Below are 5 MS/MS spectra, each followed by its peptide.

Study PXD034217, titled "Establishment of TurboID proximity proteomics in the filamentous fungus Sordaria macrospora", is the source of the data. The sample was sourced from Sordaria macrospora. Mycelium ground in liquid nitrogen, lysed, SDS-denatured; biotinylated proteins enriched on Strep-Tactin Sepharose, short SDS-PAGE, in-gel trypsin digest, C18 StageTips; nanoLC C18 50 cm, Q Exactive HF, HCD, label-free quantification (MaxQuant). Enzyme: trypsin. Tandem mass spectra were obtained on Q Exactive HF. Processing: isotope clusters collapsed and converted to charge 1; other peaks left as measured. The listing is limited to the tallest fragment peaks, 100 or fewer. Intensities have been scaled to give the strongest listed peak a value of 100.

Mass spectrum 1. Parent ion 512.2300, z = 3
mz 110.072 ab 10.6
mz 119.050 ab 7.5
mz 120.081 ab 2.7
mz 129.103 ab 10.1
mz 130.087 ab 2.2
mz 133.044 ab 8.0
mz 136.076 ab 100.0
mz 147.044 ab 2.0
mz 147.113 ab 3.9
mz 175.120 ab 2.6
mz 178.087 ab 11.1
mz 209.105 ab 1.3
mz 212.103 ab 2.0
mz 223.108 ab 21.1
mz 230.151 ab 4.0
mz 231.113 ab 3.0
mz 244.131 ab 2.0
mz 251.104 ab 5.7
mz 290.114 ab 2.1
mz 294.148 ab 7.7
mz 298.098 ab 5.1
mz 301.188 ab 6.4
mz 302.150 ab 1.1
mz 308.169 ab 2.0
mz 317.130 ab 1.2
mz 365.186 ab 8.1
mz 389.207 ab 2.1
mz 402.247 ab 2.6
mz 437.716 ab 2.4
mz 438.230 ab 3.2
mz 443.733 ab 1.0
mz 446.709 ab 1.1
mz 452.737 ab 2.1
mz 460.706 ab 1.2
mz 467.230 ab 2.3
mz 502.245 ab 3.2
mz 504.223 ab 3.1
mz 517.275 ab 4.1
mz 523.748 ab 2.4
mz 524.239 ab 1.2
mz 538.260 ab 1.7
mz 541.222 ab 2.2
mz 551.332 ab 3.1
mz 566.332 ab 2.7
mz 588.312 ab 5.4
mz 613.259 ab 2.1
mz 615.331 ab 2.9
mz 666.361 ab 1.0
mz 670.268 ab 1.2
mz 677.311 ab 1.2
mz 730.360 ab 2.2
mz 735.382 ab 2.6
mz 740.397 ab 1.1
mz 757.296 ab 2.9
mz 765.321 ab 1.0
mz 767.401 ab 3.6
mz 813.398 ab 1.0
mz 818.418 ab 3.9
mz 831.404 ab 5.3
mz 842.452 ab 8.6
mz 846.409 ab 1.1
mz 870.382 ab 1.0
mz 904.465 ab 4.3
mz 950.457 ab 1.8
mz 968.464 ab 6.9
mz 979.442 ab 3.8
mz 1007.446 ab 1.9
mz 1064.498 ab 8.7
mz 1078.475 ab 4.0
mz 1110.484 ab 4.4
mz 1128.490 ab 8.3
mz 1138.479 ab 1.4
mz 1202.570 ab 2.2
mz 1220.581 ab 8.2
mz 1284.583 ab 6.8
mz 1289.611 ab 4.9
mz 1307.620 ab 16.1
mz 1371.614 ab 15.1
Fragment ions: 147.113 = y1 +K, 294.148 = y2 +M(ox), 365.186 = y3 +A, 502.245 = y4 +H, 615.331 = y5 +L, 308.169 = y5++, 730.360 = y6 +D, 831.404 = y7 +T, 968.464 = y8 +H, 1128.490 = y9 +C(cam), 1284.583 = y11 +GV, 1371.614 = y12 +S, 251.104 = b2 +YS, 129.103 = y1-H2O, 130.087 = y1-NH3, 230.151 = y2-CH4SO, 301.188 = y3-CH4SO, 551.332 = y5-CH4SO, 666.361 = y6-CH4SO, 767.401 = y7-CH4SO, 813.398 = y7-H2O, 904.465 = y8-CH4SO, 950.457 = y8-H2O, 1064.498 = y9-CH4SO, 1110.484 = y9-H2O, 1220.581 = y11-CH4SO, 1307.620 = y12-CH4SO, 677.311 = y12-H2O++, 290.114 = b3-H2O, 223.108 = a2, 209.105 = int. HA, 244.131 = int. SGV, 298.098 = int. C(cam)H, 317.130 = int. GVC(cam), 110.072 = Imm-H, 133.044 = Imm-C(cam), 136.076 = Imm-Y
Assignment: YSGVC(cam)HTDLHAM(ox)K (near certain, 99%)
Measured neutral mass: 1533.668 Da
Order not shown by the fragments: G3-V4

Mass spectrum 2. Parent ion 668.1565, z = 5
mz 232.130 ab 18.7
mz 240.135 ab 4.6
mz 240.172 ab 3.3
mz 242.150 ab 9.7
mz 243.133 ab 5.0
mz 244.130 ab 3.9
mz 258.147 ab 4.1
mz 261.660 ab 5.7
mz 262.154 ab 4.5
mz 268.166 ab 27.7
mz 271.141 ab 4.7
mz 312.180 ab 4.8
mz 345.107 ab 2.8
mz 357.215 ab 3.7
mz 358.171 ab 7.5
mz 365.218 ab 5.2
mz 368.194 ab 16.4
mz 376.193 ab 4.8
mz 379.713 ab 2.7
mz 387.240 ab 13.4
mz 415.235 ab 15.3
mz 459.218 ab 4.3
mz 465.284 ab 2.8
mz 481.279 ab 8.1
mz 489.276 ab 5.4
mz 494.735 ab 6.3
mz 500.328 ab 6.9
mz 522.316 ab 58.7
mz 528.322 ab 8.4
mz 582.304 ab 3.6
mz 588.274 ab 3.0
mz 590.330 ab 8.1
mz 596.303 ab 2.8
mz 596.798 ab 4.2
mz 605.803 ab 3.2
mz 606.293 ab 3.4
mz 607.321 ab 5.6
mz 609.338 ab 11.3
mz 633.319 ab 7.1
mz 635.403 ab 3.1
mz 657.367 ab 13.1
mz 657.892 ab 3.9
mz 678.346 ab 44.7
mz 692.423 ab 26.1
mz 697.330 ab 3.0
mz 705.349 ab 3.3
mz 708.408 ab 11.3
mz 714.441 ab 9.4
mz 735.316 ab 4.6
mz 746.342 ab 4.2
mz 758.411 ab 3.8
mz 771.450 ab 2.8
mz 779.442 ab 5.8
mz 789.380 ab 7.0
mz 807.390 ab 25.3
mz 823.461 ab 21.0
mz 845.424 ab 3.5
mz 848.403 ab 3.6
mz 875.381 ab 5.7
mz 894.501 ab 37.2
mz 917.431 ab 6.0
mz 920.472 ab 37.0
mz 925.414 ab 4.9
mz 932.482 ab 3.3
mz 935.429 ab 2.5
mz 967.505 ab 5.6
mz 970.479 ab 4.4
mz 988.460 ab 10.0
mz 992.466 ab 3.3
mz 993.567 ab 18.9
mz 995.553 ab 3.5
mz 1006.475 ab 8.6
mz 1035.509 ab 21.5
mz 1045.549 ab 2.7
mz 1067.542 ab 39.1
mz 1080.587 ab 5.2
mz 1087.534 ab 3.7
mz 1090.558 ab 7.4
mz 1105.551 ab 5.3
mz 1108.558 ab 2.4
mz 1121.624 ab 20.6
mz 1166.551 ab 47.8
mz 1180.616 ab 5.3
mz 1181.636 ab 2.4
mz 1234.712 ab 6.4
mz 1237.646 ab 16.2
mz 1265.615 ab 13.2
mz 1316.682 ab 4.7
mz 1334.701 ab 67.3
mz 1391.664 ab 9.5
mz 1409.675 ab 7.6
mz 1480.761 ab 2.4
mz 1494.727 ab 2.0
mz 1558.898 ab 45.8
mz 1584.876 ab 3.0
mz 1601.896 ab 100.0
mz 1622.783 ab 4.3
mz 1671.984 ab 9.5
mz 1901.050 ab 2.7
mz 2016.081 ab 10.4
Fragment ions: 312.180 = y2 +HR, 522.316 = y4 +PL, 261.660 = y4++, 635.403 = y5 +I, 692.423 = y6 +G, 823.461 = y7 +M, 894.501 = y8 +A, 993.567 = y9 +V, 1121.624 = y10 +Q, 1234.712 = y11 +L, 1601.896 = y15, 242.150 = b2 +LQ, 607.321 = b5 +VEH, 1035.509 = b9, 1166.551 = b10 +M, 1265.615 = b11 +V, 633.319 = b11++, 1409.675 = b13 +SG, 705.349 = b13++, 1622.783 = b15 +VN, 609.338 = y11-NH3++, 1584.876 = y15-NH3, 1391.664 = b13-H2O, 240.135 = int. PAA, 244.130 = int. VSG, 268.166 = int. GIP, 271.141 = int. GVN, 358.171 = int. SGVN, 368.194 = int. PAAQ, 481.279 = int. PAAQL
Assignment: LQVEHPTTEMVSGVNLPAAQLQVAMGIPLHR (near certain, 99%)
Measured neutral mass: 3335.746 Da
Order not shown by the fragments: L1-Q2, V3-H5, P6-E9, S12-G13, V14-N15, P17-Q20, P28-L29, H30-R31

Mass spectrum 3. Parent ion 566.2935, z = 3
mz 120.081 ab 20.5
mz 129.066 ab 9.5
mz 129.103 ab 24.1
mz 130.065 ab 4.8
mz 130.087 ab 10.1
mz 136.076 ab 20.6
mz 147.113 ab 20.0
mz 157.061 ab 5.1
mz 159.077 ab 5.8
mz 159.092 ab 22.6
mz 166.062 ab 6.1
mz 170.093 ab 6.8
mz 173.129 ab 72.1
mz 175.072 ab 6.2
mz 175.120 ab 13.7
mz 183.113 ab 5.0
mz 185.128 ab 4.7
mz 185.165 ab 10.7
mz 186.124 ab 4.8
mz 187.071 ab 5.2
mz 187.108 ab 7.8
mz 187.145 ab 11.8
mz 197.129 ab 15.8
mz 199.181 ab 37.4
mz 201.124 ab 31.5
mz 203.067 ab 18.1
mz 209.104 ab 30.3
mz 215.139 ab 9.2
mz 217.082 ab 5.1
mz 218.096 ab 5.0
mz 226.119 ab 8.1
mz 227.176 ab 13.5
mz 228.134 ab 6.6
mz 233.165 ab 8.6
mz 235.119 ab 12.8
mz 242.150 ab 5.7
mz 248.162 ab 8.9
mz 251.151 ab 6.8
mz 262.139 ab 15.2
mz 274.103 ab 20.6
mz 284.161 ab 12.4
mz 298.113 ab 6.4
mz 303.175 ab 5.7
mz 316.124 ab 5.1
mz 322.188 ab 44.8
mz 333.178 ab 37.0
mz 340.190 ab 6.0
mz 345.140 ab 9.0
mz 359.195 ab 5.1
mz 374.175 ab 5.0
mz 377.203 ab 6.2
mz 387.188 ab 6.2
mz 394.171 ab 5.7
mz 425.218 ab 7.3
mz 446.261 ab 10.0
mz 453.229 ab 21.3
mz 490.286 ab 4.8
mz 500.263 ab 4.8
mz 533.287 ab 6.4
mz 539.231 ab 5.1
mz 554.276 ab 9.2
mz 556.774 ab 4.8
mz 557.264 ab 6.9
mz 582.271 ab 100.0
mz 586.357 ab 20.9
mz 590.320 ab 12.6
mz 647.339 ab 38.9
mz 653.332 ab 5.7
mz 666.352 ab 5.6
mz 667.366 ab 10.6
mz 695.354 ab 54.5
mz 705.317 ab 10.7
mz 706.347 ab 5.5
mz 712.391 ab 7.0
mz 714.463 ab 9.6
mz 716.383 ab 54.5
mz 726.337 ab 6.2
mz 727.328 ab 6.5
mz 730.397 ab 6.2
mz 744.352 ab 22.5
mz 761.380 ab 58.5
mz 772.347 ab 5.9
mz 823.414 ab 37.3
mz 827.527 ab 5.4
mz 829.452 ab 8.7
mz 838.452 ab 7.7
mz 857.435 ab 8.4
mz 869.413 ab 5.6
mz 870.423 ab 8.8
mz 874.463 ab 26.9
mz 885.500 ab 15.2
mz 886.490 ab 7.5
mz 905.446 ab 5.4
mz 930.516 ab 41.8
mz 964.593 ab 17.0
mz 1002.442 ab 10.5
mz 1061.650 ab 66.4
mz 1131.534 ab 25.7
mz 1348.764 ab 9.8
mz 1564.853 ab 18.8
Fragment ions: 147.113 = y1 +K, 262.139 = y2 +D, 333.178 = y3 +A, 446.261 = y4 +I, 533.287 = y5 +S, 590.320 = y6 +G, 647.339 = y7 +G, 761.380 = y8 +N, 874.463 = y9 +I, 209.104 = b2 +AH, 322.188 = b3 +L, 453.229 = b4 +M, 582.271 = b5 +E, 695.354 = b6 +I, 823.414 = b7 +Q, 129.103 = y1-H2O, 130.087 = y1-NH3, 744.352 = y8-NH3, 857.435 = y9-NH3, 554.276 = a5, 316.124 = int. NGGS, 374.175 = int. LME, 387.188 = int. SIAD
Assignment: AHLMEIQINGGSIADK (near certain, 99%)
Measured neutral mass: 1695.859 Da
Order not shown by the fragments: A1-H2

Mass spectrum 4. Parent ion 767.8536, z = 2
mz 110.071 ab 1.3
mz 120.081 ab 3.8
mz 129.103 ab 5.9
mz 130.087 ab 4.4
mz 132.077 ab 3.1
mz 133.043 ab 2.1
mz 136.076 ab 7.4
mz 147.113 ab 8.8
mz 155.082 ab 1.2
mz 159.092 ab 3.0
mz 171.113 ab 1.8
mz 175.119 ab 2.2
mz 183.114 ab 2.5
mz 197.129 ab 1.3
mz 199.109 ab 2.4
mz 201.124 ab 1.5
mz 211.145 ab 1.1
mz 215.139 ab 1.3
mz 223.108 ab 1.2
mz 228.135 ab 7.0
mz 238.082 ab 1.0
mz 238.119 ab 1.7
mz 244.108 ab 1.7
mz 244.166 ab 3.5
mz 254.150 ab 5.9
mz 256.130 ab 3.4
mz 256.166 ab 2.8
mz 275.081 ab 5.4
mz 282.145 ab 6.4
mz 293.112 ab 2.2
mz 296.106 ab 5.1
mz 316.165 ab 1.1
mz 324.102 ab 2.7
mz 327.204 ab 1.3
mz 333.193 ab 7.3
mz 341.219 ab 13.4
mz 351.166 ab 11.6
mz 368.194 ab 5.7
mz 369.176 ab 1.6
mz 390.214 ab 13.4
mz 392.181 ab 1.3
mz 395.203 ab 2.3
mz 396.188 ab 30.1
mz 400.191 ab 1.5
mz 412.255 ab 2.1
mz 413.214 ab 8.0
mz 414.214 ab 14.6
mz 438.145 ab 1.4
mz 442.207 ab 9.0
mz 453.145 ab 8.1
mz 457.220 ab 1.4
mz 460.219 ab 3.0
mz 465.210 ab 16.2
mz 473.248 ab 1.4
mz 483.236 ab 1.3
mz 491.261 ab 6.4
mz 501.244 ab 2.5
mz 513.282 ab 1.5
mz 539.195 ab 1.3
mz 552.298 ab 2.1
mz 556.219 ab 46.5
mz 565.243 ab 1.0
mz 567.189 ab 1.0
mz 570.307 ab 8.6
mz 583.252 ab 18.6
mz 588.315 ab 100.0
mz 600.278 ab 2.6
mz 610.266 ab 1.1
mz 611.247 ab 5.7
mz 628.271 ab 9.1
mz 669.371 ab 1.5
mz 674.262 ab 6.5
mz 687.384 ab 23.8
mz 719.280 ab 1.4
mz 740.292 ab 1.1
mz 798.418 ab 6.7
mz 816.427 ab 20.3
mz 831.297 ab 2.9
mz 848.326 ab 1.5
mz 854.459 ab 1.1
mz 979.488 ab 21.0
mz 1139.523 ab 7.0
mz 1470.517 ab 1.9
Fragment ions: 147.113 = y1 +K, 333.193 = y2 +W, 390.214 = y3 +G, 491.261 = y4 +T, 588.315 = y5 +P, 687.384 = y6 +V, 816.427 = y7 +E, 979.488 = y8 +Y, 1139.523 = y9 +C(cam), 282.145 = b3 +(pyro)-QGL, 396.188 = b4 +N, 556.219 = b5 +C(cam), 719.280 = b6 +Y, 848.326 = b7 +E, 129.103 = y1-H2O, 130.087 = y1-NH3, 316.165 = y2-NH3, 473.248 = y4-H2O, 570.307 = y5-H2O, 669.371 = y6-H2O, 798.418 = y7-H2O, 539.195 = b5-NH3, 831.297 = b7-NH3, 254.150 = a3, 368.194 = a4, 171.113 = int. GL, 197.129 = int. VP, 199.109 = int. PT, 228.135 = int. LN, 238.119 = int. PTG-H2O, 244.108 = int. GW, 256.130 = int. PTG, 275.081 = int. NC(cam), 293.112 = int. YE, 296.106 = int. C(cam)Y-CO, 324.102 = int. C(cam)Y, 392.181 = int. YEV, 438.145 = int. NC(cam)Y, 442.207 = int. PTGW, 453.145 = int. C(cam)YE, 567.189 = int. NC(cam)YE, 133.043 = Imm-C(cam), 136.076 = Imm-Y, 159.092 = Imm-W
Assignment: (pyro)-QGLNC(cam)YEVPTGWK (near certain, 99%)
Measured neutral mass: 1533.693 Da
Order not shown by the fragments: Q1-L3

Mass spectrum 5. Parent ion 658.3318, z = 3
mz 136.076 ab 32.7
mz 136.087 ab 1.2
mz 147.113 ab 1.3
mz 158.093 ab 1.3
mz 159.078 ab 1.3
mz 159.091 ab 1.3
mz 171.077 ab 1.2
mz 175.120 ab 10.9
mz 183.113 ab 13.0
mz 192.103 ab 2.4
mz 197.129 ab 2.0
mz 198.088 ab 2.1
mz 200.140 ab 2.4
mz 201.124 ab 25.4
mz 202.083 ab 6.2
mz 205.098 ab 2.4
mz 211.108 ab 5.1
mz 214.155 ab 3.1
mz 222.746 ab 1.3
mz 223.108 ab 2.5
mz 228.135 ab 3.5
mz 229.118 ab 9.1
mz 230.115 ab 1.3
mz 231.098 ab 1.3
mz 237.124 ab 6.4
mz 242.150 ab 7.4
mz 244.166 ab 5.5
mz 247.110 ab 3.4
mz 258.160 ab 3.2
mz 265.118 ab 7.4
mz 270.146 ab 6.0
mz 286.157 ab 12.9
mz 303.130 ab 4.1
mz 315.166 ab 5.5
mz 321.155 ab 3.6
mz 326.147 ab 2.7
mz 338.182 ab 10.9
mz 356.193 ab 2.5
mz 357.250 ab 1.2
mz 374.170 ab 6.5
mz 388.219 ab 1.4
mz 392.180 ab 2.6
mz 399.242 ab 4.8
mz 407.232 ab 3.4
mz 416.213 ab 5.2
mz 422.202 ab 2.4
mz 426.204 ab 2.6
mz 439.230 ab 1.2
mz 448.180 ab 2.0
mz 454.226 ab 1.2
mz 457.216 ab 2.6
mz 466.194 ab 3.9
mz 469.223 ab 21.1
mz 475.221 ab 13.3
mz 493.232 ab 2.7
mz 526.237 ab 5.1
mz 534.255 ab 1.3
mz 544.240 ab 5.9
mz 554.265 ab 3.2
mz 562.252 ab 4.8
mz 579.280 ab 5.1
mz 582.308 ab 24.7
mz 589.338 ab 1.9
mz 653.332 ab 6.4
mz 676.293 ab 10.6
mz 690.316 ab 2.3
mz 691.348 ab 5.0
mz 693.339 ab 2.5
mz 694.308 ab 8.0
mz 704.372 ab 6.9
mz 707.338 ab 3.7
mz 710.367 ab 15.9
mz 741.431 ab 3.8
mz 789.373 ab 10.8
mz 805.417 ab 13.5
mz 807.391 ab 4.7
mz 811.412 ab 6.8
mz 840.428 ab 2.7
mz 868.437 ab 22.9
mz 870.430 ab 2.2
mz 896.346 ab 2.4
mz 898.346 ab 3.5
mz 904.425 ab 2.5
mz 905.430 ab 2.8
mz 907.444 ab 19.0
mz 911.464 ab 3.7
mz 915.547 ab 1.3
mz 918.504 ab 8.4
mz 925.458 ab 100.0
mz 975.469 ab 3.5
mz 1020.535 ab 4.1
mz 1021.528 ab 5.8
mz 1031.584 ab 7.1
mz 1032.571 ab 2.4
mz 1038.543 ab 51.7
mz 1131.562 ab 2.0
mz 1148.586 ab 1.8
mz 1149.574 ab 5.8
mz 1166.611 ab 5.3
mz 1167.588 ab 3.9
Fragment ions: 175.120 = y1 +R, 338.182 = y2 +Y, 469.223 = y3 +M, 582.308 = y4 +I, 710.367 = y5 +Q, 811.412 = y6 +T, 868.437 = y7 +G, 925.458 = y8 +G, 1038.543 = y9 +L, 1166.611 = y10 +Q, 229.118 = b2 +EV, 392.180 = b3 +Y, 493.232 = b4 +T, 694.308 = b6 +SN, 807.391 = b7 +L, 158.093 = y1-NH3, 321.155 = y2-NH3, 693.339 = y5-NH3, 426.204 = y7-NH3++, 907.444 = y8-H2O, 454.226 = y8-H2O++, 1020.535 = y9-H2O, 1021.528 = y9-NH3, 1148.586 = y10-H2O, 1149.574 = y10-NH3, 211.108 = b2-H2O, 374.170 = b3-H2O, 475.221 = b4-H2O, 562.252 = b5-H2O, 676.293 = b6-H2O, 789.373 = b7-H2O, 201.124 = a2, 159.078 = int. GT, 200.140 = int. NL-CO, 202.083 = int. SN, 214.155 = int. LQ-CO, 228.135 = int. NL, 230.115 = int. TQ, 237.124 = int. YT-CO, 242.150 = int. LQ, 247.110 = int. YT-H2O, 265.118 = int. YT, 303.130 = int. TSN, 315.166 = int. SNL, 356.193 = int. NLQ, 416.213 = int. TSNL, 466.194 = int. YTSN, 136.076 = Imm-Y
Assignment: EVYTSNLQLGGTQIMYR (near certain, 99%)
Measured neutral mass: 1971.974 Da
Order not shown by the fragments: E1-V2, S5-N6